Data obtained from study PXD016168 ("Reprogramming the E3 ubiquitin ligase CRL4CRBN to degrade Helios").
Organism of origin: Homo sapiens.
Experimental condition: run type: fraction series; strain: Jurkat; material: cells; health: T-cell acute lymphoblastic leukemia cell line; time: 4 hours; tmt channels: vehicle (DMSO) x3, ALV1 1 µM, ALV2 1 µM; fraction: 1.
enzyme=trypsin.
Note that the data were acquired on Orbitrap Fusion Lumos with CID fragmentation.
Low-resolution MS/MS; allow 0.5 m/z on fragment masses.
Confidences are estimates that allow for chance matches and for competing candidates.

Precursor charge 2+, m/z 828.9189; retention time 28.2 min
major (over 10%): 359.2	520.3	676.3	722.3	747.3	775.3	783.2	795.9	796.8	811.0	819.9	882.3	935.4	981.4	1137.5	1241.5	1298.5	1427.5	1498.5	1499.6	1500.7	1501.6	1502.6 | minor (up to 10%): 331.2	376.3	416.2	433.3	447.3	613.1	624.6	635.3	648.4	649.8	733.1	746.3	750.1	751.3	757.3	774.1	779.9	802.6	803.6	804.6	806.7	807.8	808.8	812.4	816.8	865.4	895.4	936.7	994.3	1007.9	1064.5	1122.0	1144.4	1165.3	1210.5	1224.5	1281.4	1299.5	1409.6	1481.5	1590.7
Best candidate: (tmt)-EGPYVC(cam)SDSGK(tmt) [firm]
Modified residues: a TMT 6/10/11-plex tag on the N-terminus, carbamidomethylation on C6 and a TMT 6/10/11-plex tag on K11 | Species: Homo sapiens | Order not shown by the fragments: none
Assignments: a_1 = 331.2, b_1 or y_1-NH3 = 359.2, y_1 = 376.3, b_2 = 416.2, y_2 = 433.3, y_3 = 520.3, y_4 = 635.3, a_4 = 648.4, y_10++ = 649.8, b_4 = 676.3, y_5 = 722.3, a_5 = 747.3, b_5-H2O = 757.3, b_5 = 775.3, p-H2O++ = 819.9, y_6-NH3 = 865.4, y_6 = 882.3, b_6 = 935.4, y_7 = 981.4, b_8 = 1137.5, y_8 = 1144.4, y_9 = 1241.5, b_10 = 1281.4, y_10 = 1298.5, y_10 isotope = 1299.5